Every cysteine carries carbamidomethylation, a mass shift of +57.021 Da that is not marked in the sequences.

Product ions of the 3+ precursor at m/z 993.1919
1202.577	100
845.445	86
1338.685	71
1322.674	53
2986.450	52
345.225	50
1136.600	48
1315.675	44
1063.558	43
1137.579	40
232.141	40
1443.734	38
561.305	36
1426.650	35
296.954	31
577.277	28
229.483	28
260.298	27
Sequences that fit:
1. ESIINSLHELWVLGAINNEGNLTDIGR, 90%
Modified residues: none; Calculated mass: 2976.5305 Da; Error: +7.8 ppm; Share of listed intensity explained: 58%; Cleavages seen: 9 of 26; Precursor neutral mass: 2976.554 Da; Order taken from the database: E1-L10, V12-L13, G14-A15, N17-E19, G20-L22, T23-D24, G26-R27
Peaks accounted for: y(2) 232.141 | y(3) 345.225 | y(5) 561.305 | y(8) 845.445 | y(11) 1202.577 | y(12) 1315.675 | y(14) 1443.734 | b(10) 1136.600 | b(11) 1322.674

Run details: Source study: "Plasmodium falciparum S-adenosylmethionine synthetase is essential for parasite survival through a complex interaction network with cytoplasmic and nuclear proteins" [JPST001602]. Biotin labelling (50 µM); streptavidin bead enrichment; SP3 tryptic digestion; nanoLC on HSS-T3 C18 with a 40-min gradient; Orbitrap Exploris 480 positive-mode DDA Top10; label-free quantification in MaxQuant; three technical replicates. The sample: organism: Plasmodium falciparum; strain: NF54; extract: streptavidin pull-down of biotinylated proteins; method: nanoLC-MS/MS Orbitrap Exploris 480 DDA positive mode. The protein sample was treated with trypsin for digestion. The fragments were produced by HCD.